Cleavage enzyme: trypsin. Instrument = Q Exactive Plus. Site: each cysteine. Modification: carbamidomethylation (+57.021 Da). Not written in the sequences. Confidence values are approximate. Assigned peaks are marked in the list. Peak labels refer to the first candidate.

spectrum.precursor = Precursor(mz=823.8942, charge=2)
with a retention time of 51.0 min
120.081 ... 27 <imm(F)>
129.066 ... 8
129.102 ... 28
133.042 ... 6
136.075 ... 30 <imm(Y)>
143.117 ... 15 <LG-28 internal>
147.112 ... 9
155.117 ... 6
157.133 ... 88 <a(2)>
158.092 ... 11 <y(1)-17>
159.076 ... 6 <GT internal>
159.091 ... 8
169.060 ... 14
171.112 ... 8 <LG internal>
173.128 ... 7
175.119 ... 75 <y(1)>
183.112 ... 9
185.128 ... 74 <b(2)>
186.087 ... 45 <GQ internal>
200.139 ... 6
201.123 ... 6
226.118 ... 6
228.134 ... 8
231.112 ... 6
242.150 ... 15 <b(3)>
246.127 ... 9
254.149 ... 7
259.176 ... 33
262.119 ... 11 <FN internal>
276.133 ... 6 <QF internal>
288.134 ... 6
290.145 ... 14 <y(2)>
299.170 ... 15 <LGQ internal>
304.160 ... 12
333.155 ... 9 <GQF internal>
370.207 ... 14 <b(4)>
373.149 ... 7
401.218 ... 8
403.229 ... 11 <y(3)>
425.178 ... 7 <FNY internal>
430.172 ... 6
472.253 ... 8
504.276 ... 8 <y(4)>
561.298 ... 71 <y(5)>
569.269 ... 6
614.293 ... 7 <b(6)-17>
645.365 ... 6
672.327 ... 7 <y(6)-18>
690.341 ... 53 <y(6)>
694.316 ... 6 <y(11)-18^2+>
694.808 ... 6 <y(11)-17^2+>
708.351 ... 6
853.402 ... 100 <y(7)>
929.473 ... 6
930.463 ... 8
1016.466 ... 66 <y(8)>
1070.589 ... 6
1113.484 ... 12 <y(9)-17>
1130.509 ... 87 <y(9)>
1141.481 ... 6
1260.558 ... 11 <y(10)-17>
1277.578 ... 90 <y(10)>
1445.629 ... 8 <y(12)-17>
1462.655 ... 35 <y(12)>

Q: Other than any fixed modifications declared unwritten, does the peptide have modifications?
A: No.

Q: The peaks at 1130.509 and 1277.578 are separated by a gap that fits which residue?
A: The interval measures 147.069 and matches phenylalanine (F), residue mass 147.068.

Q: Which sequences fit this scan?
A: ALGQFNYYEGTIDR
Conf.: secure, 99%

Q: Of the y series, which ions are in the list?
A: y1, y2, y3, y4, y5, y6, y7, y8, y9, y10 and y12.

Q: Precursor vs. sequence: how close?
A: Calculated m/z 823.8941 implies an error of +0.1 ppm.

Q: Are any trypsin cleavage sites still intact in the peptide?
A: Missed sites: 0.

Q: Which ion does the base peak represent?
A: The signal at m/z 853.402 is annotated y(7): the last 7 residues (YEGTIDR), charge 1+.